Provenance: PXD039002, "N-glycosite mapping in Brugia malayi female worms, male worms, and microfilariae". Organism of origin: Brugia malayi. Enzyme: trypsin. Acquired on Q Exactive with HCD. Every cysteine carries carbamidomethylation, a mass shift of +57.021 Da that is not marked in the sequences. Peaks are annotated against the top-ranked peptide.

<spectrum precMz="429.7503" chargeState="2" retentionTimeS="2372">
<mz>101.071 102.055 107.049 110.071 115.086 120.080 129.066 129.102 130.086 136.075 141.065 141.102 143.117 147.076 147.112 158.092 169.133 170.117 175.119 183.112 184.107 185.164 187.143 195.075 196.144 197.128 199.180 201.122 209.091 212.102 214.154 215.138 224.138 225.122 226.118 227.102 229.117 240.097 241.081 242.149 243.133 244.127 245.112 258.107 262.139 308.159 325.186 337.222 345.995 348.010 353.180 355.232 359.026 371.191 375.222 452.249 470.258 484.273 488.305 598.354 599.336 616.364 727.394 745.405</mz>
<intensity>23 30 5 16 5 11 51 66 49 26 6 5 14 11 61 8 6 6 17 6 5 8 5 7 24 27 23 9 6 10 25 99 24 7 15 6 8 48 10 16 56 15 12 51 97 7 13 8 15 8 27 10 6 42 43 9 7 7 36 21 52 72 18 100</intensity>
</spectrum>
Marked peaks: 101.071 = imm(Q), 102.055 = imm(E), 129.102 = y1-H2O, 130.086 = y1-NH3, 147.112 = y1, 201.122 = internal ID-CO, 214.154 = internal QL-CO, 215.138 = a2, 225.122 = b2-H2O, 229.117 = internal ID, 240.097 = internal EQ-H2O, 242.149 = internal QL, 243.133 = b2, 244.127 = y2-H2O, 245.112 = y2-NH3, 258.107 = internal EQ, 262.139 = y2, 353.180 = b3-H2O, 355.232 = internal QLI, 371.191 = b3, 375.222 = y3, 470.258 = internal QLID, 484.273 = b4, 488.305 = y4, 598.354 = y5-H2O, 599.336 = y5-NH3, 616.364 = y5, 727.394 = y6-H2O, 745.405 = y6
Possible peptides:
* IEQLIDK 99%
Mods: none
Calculated monoisotopic mass: 857.4858 Da
Explained intensity: 72%
Precursor neutral mass: 857.486 Da